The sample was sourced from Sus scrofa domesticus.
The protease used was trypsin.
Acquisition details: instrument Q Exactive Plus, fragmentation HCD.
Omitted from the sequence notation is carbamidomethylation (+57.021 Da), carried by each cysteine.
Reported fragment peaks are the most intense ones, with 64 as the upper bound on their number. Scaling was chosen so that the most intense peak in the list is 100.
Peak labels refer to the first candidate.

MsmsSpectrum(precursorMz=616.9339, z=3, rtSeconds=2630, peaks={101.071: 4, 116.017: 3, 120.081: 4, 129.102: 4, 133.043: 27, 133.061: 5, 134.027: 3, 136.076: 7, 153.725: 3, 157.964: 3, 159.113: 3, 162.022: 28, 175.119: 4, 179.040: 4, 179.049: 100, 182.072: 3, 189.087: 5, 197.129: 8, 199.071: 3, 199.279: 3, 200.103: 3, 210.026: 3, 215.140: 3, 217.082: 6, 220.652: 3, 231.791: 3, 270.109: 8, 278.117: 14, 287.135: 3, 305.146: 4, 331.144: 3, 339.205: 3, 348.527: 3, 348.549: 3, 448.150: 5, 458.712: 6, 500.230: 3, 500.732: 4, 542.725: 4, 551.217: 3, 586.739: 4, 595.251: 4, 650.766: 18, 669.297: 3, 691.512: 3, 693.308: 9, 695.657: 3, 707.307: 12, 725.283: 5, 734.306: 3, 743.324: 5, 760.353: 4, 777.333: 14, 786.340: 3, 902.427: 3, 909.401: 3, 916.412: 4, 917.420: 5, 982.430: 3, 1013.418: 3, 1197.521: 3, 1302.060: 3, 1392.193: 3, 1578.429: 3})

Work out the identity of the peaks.
101.071 → immonium Q
133.043 → immonium C(cam)
179.049 → y1
189.087 → a2
199.071 → b2-H2O
200.103 → int(AQ)
217.082 → b2
270.109 → b3-H2O
278.117 → y2
331.144 → int(MAQ)
448.150 → b4
551.217 → b9²⁺
586.739 → b10²⁺
650.766 → b11²⁺
707.307 → b12²⁺
725.283 → int(PCHMAQ)
734.306 → b13-NH3²⁺
777.333 → b14-H2O²⁺
786.340 → b14²⁺

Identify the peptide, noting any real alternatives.
DTACKPCHMAQLASVC 99%

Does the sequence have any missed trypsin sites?
None.